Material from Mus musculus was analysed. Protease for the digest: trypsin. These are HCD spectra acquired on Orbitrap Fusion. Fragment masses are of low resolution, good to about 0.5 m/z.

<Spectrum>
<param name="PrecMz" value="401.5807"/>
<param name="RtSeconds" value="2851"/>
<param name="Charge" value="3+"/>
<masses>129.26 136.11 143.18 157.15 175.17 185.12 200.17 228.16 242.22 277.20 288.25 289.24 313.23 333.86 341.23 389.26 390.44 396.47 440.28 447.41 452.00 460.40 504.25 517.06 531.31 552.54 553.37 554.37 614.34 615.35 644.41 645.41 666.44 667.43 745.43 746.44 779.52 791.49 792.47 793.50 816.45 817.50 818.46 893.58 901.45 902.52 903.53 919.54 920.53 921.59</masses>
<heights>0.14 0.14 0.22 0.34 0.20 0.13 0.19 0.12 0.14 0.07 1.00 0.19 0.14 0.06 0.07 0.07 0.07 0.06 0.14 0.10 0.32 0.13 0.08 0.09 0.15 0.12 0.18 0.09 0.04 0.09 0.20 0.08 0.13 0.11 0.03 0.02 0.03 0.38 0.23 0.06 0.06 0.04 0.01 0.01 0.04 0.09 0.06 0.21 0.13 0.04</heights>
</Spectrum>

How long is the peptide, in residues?
10 residues in total.

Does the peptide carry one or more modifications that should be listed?
No.

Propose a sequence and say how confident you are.
VAIQFLKDIR (high, 99%)

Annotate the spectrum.
157.15 = y1-H2O+, 175.17 = y1+, 288.25 = y2+, 396.47 = y6++, 460.40 = y7++, 517.06 = y8++, 531.31 = y4+, 552.54 = y9++, 644.41 = y5+, 645.41 = y5+ 13C, 791.49 = y6+, 792.47 = y6+ 13C, 901.45 = y7-H2O+, 902.52 = y7-NH3+, 903.53 = y7-NH3+ 13C, 919.54 = y7+, 920.53 = y7+ 13C

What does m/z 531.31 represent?
m/z 531.31 is assigned as y4+, that is, the last 4 residues (KDIR), charge 1+.

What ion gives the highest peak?
m/z 288.25 represents y2+, namely the last 2 residues (IR), charge 1+.

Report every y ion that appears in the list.
y1, y2, y4, y5, y6, y7, y8 and y9.

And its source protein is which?
Sphingosine-1-phosphate lyase 1 (Sgpl1, Q8R0X7), residues 496 to 505.